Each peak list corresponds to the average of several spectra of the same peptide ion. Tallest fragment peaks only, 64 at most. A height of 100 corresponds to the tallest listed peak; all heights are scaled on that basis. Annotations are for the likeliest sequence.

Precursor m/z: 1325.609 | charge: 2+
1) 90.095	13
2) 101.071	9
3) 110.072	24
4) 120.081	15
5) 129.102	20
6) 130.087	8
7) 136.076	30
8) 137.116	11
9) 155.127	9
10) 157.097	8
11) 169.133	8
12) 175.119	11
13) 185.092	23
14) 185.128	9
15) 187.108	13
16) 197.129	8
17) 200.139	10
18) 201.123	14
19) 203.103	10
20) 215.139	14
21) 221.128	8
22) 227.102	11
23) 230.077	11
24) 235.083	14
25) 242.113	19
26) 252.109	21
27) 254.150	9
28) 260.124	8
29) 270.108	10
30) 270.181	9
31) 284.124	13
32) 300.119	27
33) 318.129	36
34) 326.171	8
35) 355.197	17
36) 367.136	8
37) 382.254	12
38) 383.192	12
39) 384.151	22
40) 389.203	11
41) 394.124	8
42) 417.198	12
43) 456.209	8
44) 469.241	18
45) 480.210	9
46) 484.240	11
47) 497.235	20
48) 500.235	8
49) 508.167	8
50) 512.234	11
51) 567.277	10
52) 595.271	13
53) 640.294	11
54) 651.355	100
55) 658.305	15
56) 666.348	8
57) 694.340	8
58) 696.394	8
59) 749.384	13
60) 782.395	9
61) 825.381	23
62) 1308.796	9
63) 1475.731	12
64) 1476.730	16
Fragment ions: 185.09 b2-H2O | 203.10 b2 | 300.12 b3-H2O | 318.13 b3 | 389.20 a4 | 417.20 b4 | 500.24 b5-H2O | 658.31 b7-H2O
Call: TTDVTGTIE(+43.99)LPEGVEM(+15.99)VMPGDNIK(+43.99)
Chance of being right: 0.15
Other candidates: TTDVTGTIELPE(+43.99)GVEMVM(+15.99)PGDNIK(+43.99) (confidence 0.15); TTDVTGTIELPEGVE(+43.99)M(+15.99)VMPGDNIK(+43.99) (confidence 0.15); TTDVTGTIELPE(+43.99)GVEM(+15.99)VMPGDNIK(+43.99) (confidence 0.15); something else (confidence 0.40)
The doubt is over which residue is modified.

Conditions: Organism: Escherichia coli. The peptide ions were fragmented by HCD.